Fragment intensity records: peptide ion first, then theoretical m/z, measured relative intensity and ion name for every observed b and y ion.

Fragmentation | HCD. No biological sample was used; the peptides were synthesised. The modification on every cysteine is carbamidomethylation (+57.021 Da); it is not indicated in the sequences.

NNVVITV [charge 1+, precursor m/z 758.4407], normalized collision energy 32
- [219.134, 6] <y2>
- [229.093, 60] <b2>
- [328.162, 100] <b3>
- [427.230, 29] <b4>
- [540.314, 3] <b5>
- [641.362, 3] <b6>

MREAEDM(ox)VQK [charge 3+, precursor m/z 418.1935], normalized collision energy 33
- [147.113, 59] <y1>
- [209.099, 9] <b3²⁺>
- [244.618, 5] <b4²⁺>
- [275.171, 33] <y2>
- [288.149, 34] <b2>
- [309.139, 3] <b5²⁺>
- [366.653, 7] <b6²⁺>
- [374.240, 42] <y3>
- [417.191, 70] <b3>
- [488.229, 85] <b4>
- [521.275, 15] <y4>
- [617.271, 45] <b5>
- [636.302, 25] <y5>
- [732.298, 100] <b6>
- [765.345, 6] <y6>
- [879.333, 23] <b7>

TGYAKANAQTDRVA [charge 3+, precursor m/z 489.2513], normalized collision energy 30
- [159.076, 49] <b2>
- [322.140, 20] <b3>
- [345.224, 17] <y3>
- [389.198, 8] <b8²⁺>
- [393.177, 8] <b4>
- [460.251, 23] <y4>
- [537.289, 41] <y10²⁺>
- [561.299, 100] <y5>
- [572.807, 69] <y11²⁺>
- [592.309, 8] <b6>
- [654.339, 49] <y12²⁺>
- [682.849, 87] <y13²⁺>
- [689.358, 27] <y6>
- [760.395, 13] <y7>
- [777.389, 8] <b8>
- [874.438, 14] <y8>
- [945.475, 44] <y9>

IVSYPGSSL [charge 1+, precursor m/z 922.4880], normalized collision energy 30
- [213.160, 10] <b2>
- [219.134, 1] <y2>
- [300.192, 9] <b3>
- [306.166, 3] <y3>
- [363.187, 2] <y4>
- [460.240, 100] <y5>
- [623.304, 10] <y6>

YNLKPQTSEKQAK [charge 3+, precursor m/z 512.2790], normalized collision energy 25
- [147.113, 4] <y1>
- [218.150, 2] <y2>
- [237.655, 2] <y4²⁺>
- [278.114, 39] <b2>
- [345.693, 4] <y6²⁺>
- [346.208, 1] <y3>
- [391.198, 6] <b3>
- [396.217, 3] <y7²⁺>
- [423.229, 3] <b7²⁺>
- [474.303, 5] <y4>
- [508.772, 66] <y9²⁺>
- [572.820, 41] <y10²⁺>
- [603.346, 6] <y5>
- [629.362, 100] <y11²⁺>
- [659.344, 2] <b11²⁺>
- [686.383, 80] <y12²⁺>
- [690.378, 9] <y6>
- [694.862, 5] <b12²⁺>
- [744.404, 2] <b6>
- [791.426, 6] <y7>
- [845.452, 1] <b7>
- [1016.537, 17] <y9>